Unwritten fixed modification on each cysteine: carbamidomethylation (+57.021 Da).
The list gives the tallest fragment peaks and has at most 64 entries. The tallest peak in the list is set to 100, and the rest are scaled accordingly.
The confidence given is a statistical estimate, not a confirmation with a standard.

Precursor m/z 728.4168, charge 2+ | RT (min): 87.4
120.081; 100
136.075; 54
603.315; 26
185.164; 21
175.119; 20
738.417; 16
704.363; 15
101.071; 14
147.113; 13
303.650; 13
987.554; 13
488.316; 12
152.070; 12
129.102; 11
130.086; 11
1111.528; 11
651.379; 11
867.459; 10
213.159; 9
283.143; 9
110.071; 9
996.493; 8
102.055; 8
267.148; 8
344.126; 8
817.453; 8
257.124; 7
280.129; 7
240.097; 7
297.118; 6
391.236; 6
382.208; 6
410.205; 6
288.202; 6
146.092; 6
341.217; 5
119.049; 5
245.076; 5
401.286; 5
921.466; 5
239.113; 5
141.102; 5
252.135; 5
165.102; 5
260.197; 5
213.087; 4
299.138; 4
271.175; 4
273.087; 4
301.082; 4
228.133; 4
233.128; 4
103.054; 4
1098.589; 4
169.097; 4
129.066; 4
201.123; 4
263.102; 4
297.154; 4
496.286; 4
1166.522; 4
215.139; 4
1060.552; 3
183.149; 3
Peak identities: 147.113 (y1), 260.197 (y2), 391.236 (y3), 603.315 (y5), 704.363 (y6), 817.453 (y7), 987.554 (y9), 213.159 (b2), 341.217 (b3), 129.102 (y1-H2O), 130.086 (y1-NH3), 1098.589 (y10-NH3), 185.164 (a2), 344.126 (int. PDM), 101.071 (imm Q)
Candidate: LVQQGLLTPDMLK
Match confidence: 99%
Lower-ranked matches: none found
Formula: C65H114N16O19S | Calculated mass: 1454.8167 Da | Backbone bonds with an ion: 9 of 12 | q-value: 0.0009 | From protein: ATP-dependent RNA helicase SUPV3L1, mitochondrial (SUPV3L1, Q8IYB8) | Position in protein: 737-749 | Measured neutral mass: 1454.819 Da

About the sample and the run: Species listed for the study: Caenorhabditis elegans and Homo sapiens. The protease used was trypsin. Peptides were fragmented with HCD and the spectra were recorded on Q Exactive HF.